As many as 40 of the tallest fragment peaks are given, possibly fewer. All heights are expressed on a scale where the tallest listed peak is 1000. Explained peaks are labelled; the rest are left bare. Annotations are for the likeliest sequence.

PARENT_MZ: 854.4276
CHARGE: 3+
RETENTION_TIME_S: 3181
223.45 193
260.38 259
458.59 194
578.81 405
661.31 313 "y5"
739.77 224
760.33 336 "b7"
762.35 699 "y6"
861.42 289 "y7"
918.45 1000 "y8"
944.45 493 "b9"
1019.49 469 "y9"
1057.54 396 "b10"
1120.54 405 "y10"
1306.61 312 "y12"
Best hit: AIDSC[+57.0215]NVAILVVDATTGVTGWDQR - fairly high
Modified residues: carbamidomethylation on C5
Error: +0.7 ppm
Matched intensity: 79%
Cleavages seen: 10 of 23
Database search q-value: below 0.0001
Source protein: GTPase Der (der, A0A0D8FRW3)

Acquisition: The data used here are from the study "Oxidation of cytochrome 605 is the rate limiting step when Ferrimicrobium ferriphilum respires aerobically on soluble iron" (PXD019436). The sample was prepared from Ferrimicrobium acidiphilum DSM 19497. Conditions of this sample: strain: DSM 19497; material: cells. The proteins were cleaved with trypsin. Peptides were fragmented with HCD and the spectra were recorded on Orbitrap Fusion.